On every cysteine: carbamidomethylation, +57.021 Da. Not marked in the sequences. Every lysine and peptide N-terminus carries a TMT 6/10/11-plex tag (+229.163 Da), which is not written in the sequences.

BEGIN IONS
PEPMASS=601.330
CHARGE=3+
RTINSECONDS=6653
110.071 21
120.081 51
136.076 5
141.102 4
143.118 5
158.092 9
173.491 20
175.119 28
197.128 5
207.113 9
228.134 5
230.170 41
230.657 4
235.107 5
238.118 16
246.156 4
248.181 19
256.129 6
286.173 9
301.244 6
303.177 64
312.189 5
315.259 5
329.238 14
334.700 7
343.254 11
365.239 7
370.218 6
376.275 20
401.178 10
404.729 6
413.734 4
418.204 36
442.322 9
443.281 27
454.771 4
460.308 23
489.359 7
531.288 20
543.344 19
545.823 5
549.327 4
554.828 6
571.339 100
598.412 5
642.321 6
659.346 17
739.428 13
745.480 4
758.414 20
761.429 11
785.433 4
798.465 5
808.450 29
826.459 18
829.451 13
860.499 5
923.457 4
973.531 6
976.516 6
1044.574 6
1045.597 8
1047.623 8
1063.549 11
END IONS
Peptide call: VNQPASFAVQLN[Deamidated]GAR (high)
Formula: C76[13C]4H129N22[15N]O24
Monoisotopic mass: 1800.9685 Da
Share of listed intensity explained: 70%
Cleavages seen: 13 of 14
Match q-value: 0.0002
Order taken from the database: P4-A5
Peak assignments: y1 (175.119), y2 (246.156), y3 (303.177), y4 (418.204), y5 (531.288), y6 (659.346), y7 (758.414), y8 (829.451), y9 (976.516), y10 (1063.549), b1 (329.238), b2 (443.281), b3 (571.339), b5 (739.428), b6 (826.459), b7 (973.531), b8 (1044.574), y1-NH3 (158.092), y4-NH3 (401.178), y6-NH3 (642.321), b6-H2O (808.450), a1 (301.244), a3 (543.344), a6 (798.465), int(SF-CO) (207.113), int(VQ) (228.134), int(SF) (235.107), int(PAS-H2O) (238.118), int(PAS) (256.129), F immonium (120.081), cleaved tag (230.170)

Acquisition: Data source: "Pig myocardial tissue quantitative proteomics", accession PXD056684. Source species: Sus scrofa domesticus. Conditions of this sample: strain: Large White; material: myocardial tissue. The protease used was trypsin. The fragmentation method was HCD, and the measurements were made on Orbitrap Fusion.